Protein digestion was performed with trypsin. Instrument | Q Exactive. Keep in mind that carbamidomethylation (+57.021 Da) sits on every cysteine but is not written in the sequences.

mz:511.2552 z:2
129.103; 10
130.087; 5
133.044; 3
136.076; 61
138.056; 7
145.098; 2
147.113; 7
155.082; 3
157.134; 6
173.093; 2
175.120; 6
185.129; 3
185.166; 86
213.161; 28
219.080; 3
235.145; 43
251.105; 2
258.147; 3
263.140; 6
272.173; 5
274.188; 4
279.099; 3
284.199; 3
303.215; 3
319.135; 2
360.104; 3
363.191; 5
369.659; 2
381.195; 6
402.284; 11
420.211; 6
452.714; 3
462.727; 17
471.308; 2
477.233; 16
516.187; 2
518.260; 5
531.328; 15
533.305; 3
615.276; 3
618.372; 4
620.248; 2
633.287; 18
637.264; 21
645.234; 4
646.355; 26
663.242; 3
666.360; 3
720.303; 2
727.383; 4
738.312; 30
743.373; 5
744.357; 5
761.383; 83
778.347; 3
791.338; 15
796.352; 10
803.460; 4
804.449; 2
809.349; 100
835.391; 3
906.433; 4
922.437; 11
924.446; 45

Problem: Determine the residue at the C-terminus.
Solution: K, that is, lysine.

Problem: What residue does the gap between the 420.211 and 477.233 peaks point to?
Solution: The distance between the peaks is 57.022, which fits the residue mass of glycine (G), 57.021.

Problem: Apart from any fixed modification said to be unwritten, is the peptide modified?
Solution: No reportable modification.

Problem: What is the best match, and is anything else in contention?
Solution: VIATCGGSEK (very strong)

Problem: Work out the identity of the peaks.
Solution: 809.349: y8, 185.166: a2, 738.312: y7, 213.161: b2, 637.264: y6, 477.233: y5, 791.338: y8-H2O, 922.437: y9, 129.103: y1-H2O, 147.113: y1, 157.134: int. IA-CO, 420.211: y4, 130.087: y1-NH3, 363.191: y3, 258.147: y2-H2O, 185.129: int. IA, 452.714: y9-H2O^2, 133.044: immonium C(cam), 284.199: b3, 155.082: int. AT-H2O, 145.098: int. AT-CO, 319.135: y6^2, 173.093: int. AT, 720.303: y7-H2O, 369.659: y7^2

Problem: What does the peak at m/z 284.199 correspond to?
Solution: At m/z 284.199: b3, corresponding to the first 3 residues (VIA), charge 1+.

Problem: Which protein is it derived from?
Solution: (thale cress) hypothetical protein (AT9943_LOCUS3462, A0A7G2E2S3), residues 481 to 490 (shared; other genes: 4).

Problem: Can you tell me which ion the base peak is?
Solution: At m/z 809.349: y8, corresponding to the last 8 residues (ATCGGSEK), charge 1+.